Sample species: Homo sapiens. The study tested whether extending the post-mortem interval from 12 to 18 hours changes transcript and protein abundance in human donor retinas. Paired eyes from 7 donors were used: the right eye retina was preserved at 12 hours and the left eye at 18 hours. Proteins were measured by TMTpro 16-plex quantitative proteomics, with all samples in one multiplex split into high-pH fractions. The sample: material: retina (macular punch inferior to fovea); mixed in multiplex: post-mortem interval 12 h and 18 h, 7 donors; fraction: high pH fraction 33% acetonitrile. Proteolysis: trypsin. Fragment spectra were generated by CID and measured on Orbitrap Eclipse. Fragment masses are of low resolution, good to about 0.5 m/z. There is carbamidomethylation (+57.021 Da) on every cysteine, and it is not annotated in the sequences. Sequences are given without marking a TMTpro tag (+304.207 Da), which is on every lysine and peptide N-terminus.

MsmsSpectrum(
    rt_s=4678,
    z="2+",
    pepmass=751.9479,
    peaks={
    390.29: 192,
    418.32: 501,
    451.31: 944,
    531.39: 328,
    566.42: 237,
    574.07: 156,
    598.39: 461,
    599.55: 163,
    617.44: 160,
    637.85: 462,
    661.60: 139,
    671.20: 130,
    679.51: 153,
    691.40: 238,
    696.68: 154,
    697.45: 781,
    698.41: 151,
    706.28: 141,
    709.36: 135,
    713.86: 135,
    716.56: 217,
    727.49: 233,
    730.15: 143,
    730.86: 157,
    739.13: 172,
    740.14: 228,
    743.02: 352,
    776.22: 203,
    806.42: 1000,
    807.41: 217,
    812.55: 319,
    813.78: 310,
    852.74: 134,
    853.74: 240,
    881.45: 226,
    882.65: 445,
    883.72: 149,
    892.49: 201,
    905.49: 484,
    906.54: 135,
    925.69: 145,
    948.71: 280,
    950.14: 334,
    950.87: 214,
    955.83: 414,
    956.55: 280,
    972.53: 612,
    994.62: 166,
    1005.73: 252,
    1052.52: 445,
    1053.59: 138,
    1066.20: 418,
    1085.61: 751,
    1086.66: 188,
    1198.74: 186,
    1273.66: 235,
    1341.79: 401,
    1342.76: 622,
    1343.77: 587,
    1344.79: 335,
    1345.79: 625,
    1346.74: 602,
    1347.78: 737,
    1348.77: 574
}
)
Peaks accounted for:
451.31 → y1
598.39 → y2
697.45 → y3
812.55 → y4
972.53 → y5
1085.61 → y6
418.32 → b1
531.39 → b2
691.40 → b3
806.42 → b4
905.49 → b5
1052.52 → b6
679.51 → y3-H2O
390.29 → a1
743.02 → p-H2O++
599.55 → y2 M+1
698.41 → y3 M+1
807.41 → b4 M+1
906.54 → b5 M+1
1053.59 → b6 M+1
1086.66 → y6 M+1
Call: LLCDVFK, probability 99%
Formula: C57[13C]14H117N11[15N]4O17S
Monoisotopic mass: 1501.8824 Da
Error: -0.7 ppm
Explained intensity: 41%
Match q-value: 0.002
Source protein: Long-chain fatty acid transport protein 6 (SLC27A6, Q9Y2P4)
Residues: 448-454
Precursor neutral mass: 1501.881 Da